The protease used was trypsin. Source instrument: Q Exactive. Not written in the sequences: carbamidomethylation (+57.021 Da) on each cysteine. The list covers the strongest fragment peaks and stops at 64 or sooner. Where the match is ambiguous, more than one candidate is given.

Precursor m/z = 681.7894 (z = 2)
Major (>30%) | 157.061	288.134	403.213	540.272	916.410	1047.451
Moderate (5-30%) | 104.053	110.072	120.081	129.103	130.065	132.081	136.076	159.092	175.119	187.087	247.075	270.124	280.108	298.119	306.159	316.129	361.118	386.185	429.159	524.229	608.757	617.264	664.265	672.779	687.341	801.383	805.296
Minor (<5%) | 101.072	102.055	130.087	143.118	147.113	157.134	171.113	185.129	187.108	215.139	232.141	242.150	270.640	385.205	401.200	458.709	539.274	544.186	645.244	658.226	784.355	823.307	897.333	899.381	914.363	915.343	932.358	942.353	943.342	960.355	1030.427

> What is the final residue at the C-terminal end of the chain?
That is arginine (R).

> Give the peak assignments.
y1 +R at 175.119; y2 +M at 306.159; y3 +P at 403.213; y4 +H at 540.272; y5 +F at 687.341; y6 +N at 801.383; y6²⁺ at 401.200; y7 +D at 916.410; y7²⁺ at 458.709; y8 +M at 1047.451; y8²⁺ at 524.229; y9²⁺ +W at 617.264; b2 +EW at 316.129; b6 at 823.307; y3-H2O at 385.205; y3-NH3 at 386.185; y6-NH3 at 784.355; y7-NH3 at 899.381; y8-NH3 at 1030.427; y9-NH3²⁺ at 608.757; b2-H2O at 298.119; b3-H2O at 429.159; b4-H2O at 544.186; b5-H2O at 658.226; b6-H2O at 805.296; b7-H2O at 942.353; b7-NH3 at 943.342; a1 at 102.055; a2 at 288.134; prec-H2O²⁺ at 672.779; int. MD at 247.075; int. MDN at 361.118; imm(M) at 104.053; imm(H) at 110.072; imm(F) at 120.081; imm(W) at 159.092

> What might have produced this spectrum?
EWMDNFHPMR (firm, 99%)

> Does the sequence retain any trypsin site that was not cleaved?
None were missed.

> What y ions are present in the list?
y1, y2, y3, y4, y5, y6, y7, y8 and y9.

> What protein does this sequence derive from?
Ribosomal protein L11 methyltransferase (prmA, P60092), residues 98 to 107.

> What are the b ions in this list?
b2 and b6.